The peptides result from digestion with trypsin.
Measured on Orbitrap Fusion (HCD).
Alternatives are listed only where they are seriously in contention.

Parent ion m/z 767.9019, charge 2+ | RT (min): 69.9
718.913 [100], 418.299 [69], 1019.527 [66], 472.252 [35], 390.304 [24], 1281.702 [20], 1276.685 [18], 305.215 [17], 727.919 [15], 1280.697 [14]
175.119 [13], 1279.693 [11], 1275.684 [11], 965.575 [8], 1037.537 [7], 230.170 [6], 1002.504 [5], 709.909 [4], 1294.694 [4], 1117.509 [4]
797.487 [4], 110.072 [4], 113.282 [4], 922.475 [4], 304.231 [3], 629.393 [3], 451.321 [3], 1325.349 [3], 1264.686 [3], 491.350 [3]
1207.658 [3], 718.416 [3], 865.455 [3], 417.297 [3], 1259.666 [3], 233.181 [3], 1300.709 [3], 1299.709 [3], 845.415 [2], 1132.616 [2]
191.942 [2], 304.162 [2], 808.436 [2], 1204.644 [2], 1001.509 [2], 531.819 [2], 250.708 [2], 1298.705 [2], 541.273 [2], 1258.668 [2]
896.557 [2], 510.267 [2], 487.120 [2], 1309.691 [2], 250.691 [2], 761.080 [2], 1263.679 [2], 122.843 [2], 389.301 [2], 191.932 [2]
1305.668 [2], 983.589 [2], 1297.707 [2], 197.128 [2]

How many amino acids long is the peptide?
12 residues long.

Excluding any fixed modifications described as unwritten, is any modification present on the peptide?
Yes, it bears a TMTpro tag on the N-terminus and phosphorylation on S8.

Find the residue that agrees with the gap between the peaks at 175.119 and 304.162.
Delta = 129.043; match: glutamate (E) (residue mass 129.043).

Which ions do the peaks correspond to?
prec-H3PO4++ 718.913, b1 418.299, y11-H3PO4 1019.527, y4 472.252, a1 390.304, tag ion 305.215, y1 175.119, b8-H3PO4 965.575, y11 1117.509, b6 797.487, y10-H3PO4 922.475, b4 629.393, y9-H3PO4 865.455, y2 304.162, y8-H3PO4 808.436, y5-H3PO4 541.273, b7 896.557, y11-H3PO4++ 510.267

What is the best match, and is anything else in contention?
[TMTpro]-LPGGPAVS[Phospho]PAER (near certain, 99%)

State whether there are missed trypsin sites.
Count: 0.

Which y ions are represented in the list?
y1, y2, y4 and y11.

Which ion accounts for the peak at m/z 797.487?
You are looking at b6 at m/z 797.487, which corresponds to the first 6 residues (LPGGPA), charge 1+.

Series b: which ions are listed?
b1, b4, b6 and b7.